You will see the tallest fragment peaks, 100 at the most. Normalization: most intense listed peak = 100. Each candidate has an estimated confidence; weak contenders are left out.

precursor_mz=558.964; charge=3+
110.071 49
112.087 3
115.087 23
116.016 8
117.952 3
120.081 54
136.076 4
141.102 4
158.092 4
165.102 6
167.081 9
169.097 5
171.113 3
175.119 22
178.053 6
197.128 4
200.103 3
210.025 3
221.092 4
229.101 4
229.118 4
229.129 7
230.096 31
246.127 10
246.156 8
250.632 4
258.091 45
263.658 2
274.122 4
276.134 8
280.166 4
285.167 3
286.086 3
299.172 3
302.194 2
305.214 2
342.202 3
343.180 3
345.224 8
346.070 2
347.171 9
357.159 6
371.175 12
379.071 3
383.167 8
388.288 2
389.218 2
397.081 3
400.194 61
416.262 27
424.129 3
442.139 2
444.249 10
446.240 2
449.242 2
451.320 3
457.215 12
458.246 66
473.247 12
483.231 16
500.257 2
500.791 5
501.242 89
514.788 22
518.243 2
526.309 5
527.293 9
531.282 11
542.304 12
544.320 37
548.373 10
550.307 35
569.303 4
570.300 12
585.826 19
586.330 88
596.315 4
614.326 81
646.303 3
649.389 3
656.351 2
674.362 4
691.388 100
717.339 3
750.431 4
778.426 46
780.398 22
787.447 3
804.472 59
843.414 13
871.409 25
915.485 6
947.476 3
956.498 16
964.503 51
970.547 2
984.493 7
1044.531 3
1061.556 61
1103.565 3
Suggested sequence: RAGDTIPC(+57.02)IFQAVAR [99%]
Monoisotopic mass: 1673.8672 Da | Matched intensity: 68% | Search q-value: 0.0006 | Order not fixed by the main ion series: R1-G3
Explained peaks:
* 112.09 = immonium R-NH3
* 120.08 = immonium F
* 158.09 = y1-NH3
* 171.11 = int. AV
* 175.12 = y1
* 200.10 = int. QA
* 229.13 = y2-NH3
* 230.10 = int. PC(+57.02)-CO
* 246.13 = int. C(+57.02)I-CO
* 246.16 = y2
* 258.09 = int. PC(+57.02)
* 274.12 = int. C(+57.02)I
* 276.13 = int. FQ
* 285.17 = b3
* 299.17 = int. QAV
* 345.22 = y3
* 347.17 = int. FQA
* 371.18 = int. IPC(+57.02)
* 383.17 = b4-NH3
* 389.22 = int. IFQ
* 400.19 = b4
* 416.26 = y4
* 446.24 = int. FQAV
* 473.25 = a5
* 483.23 = b5-H2O
* 501.24 = b5
* 518.24 = int. PC(+57.02)IF
* 527.29 = y5-NH3
* 531.28 = y9(2+)
* 544.32 = y5
* 586.33 = a6
* 596.32 = b6-H2O
* 614.33 = b6
* 646.30 = int. PC(+57.02)IFQ
* 674.36 = y6-NH3
* 691.39 = y6
* 717.34 = int. PC(+57.02)IFQA
* 787.45 = y7-NH3
* 804.47 = y7
* 843.41 = a8
* 871.41 = b8
* 947.48 = y8-NH3
* 956.50 = a9
* 964.50 = y8
* 984.49 = b9
* 1044.53 = y9-NH3
* 1061.56 = y9

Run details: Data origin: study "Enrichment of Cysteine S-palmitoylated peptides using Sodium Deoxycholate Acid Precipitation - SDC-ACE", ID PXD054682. The study covers Acyrthosiphon pisum and Mus musculus. Conditions of this sample: material: tissue membrane protein fraction (pooled TMT mix of six tissues); tmt channels: kidney, heart, brain, liver, brown adipose tissue, white adipose tissue (2 replicates each), tissue mixture; extract: SDC-ACE enriched de-palmitoylated peptides; method: TMTpro labelling, high pH RP fractionation, Orbitrap Exploris 480, HCD; fraction: high pH fraction 04. Digestion: trypsin. Spectra were acquired by HCD fragmentation.